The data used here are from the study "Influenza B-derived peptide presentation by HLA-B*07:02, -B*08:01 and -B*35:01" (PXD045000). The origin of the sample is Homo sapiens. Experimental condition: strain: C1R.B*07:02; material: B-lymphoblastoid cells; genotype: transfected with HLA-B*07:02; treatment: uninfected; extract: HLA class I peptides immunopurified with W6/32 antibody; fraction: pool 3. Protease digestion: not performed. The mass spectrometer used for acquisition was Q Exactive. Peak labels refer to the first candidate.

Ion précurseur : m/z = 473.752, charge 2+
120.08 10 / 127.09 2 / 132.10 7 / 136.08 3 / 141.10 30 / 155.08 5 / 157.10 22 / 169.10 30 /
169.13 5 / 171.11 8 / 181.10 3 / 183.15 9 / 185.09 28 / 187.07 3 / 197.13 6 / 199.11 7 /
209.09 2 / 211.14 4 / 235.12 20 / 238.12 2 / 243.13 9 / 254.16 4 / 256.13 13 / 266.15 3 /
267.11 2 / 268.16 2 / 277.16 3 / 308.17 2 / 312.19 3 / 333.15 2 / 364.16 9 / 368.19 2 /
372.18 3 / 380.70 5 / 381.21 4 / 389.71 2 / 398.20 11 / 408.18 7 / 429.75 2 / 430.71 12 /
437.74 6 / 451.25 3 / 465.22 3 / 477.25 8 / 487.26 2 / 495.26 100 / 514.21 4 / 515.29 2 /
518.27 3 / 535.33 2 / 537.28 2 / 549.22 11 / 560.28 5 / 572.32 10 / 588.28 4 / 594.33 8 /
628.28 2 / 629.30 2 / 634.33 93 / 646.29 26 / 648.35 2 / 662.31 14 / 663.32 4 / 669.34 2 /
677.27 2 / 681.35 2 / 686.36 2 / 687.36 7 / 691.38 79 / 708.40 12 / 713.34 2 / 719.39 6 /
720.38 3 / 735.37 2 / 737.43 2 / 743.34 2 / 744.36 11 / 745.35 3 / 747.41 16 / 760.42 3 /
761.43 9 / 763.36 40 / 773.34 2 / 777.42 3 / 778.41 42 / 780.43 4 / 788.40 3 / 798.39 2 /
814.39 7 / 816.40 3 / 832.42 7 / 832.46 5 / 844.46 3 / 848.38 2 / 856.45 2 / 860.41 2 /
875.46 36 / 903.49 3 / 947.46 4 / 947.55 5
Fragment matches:
  132.10 y1+
  141.10 a2+
  169.10 b2+
  238.12 b3-H2O+
  243.13 y2-H2O+
  256.13 b3+
  364.16 int(PHE)
  380.70 y7-H2O++
  381.21 int(PSPV)
  389.71 y7++
  398.20 y3+
  477.25 y4-H2O+
  495.26 y4+
  560.28 int(PVPHE)
  594.33 y5+
  686.36 b7+
  691.38 y6+
  778.41 y7+
  875.46 y8+
Suggested sequence: APSPVPHEL
Match confidence: high, 99%
Modifications: none; Formula: C43H67N11O13; Calculated monoisotopic mass: 945.4920 Da; Explained intensity: 42%; Bond coverage: 8 of 8; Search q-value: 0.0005; Taxon: Homo sapiens; Residues whose order the peaks leave open: none